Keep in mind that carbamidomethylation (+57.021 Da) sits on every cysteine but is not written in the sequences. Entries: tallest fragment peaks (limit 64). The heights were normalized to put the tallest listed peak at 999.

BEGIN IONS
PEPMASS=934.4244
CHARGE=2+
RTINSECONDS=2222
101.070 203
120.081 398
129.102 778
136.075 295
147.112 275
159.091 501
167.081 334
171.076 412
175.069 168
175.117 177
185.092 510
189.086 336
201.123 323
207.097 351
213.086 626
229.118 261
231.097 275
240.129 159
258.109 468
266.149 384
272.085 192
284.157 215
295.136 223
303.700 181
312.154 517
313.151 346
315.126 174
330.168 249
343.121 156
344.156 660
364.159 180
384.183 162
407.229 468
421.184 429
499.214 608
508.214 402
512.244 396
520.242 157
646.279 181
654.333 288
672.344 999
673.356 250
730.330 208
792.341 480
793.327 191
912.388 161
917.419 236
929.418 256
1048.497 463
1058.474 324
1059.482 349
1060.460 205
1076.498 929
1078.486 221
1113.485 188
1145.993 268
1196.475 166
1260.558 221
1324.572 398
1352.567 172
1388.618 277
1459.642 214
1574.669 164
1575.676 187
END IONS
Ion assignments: y2 +ST = 207.097; y8 = 792.341; y11 +PCF = 1196.475; y12 +R = 1352.567; b2 +ET = 231.097; b3 +V = 330.168; b5 +WR = 672.344; b7 +PC = 929.418; b8 +F = 1076.498; b10 +PS = 1260.558; b11 +Q = 1388.618; b12 +A = 1459.642; b12^2+ = 730.330; b13 +D = 1574.669; y2-H2O = 189.086; b2-H2O = 213.086; b3-H2O = 312.154; b5-H2O = 654.333; b7-NH3 = 912.388; b8-H2O = 1058.474; b8-NH3 = 1059.482; a8 = 1048.497; internal-PSQ-H2O = 295.136; internal-PSQ = 313.151; internal-QAD = 315.126; internal-PSQA = 384.183; internal-PSQAD = 499.214; immonium Q = 101.070; immonium F = 120.081; immonium W = 159.091; b13 iso1 = 1575.676
Candidates:
1. ETVWRPCFPSQADSST [0.90]
Modified residues: only the fixed ones
Calculated monoisotopic mass: 1866.8207 Da
Intensity explained: 52%
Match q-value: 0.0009
Precursor neutral mass: 1866.834 Da

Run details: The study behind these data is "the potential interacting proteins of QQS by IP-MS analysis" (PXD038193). Species sampled: Arabidopsis thaliana. Sample details: material: anthers; time: flower stage 12-15; genotype: QQS overexpression (35S:QQS-Flag); extract: anti-FLAG immunoprecipitation. Cleavage enzyme: trypsin. How were the spectra acquired? On LTQ, using HCD.